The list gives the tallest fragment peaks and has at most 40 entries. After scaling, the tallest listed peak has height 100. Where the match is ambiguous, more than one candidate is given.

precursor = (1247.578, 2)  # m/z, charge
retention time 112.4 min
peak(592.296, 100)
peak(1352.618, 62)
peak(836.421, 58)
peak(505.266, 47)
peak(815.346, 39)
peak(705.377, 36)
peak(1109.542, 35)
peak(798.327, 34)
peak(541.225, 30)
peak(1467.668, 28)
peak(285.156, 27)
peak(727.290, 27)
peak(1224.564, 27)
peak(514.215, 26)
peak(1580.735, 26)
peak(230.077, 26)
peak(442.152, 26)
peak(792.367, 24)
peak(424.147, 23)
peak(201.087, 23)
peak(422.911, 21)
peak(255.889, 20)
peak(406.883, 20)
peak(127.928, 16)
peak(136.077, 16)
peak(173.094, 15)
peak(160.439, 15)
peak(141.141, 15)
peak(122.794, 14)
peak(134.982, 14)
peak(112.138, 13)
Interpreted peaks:
y5 505.266
y6 592.296
y7 705.377
y8 836.421
y10 1109.542
y11 1224.564
y13 1352.618
y14 1467.668
y15 1580.735
b2 201.087
b9 815.346
b5-H2O 442.152
b6-H2O 541.225
b8-NH3 727.290
b9-NH3 798.327
a2 173.094
int. VAN 285.156
Candidate: AEGSDVANAVLDGADC[+57.0215]IMLSGETAK - 0.90
Mods: carbamidomethylation on C16
Elemental formula: C101H168N28O41S2
Backbone bonds with an ion: 11 of 24
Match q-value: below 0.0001
Source protein: Pyruvate kinase PKM (PKM, P14618)
Species: Homo sapiens
Residues whose order the peaks leave open: A1-E2, G3-A9, G13-A14, C16-I17, G21-K25

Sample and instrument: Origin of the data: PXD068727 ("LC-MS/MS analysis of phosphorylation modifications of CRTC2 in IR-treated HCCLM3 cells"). Derived from Homo sapiens. CRTC2 pull-down with Dynabeads from irradiated cells; reduction, alkylation, overnight trypsin digestion; EASY-nLC 1200 C18 nano-LC, 130 min gradient; Orbitrap Eclipse, data-dependent acquisition, MS1 60,000 and MS2 15,000 resolution. Digest: trypsin. Mass spectrometer Orbitrap Eclipse, fragmentation HCD.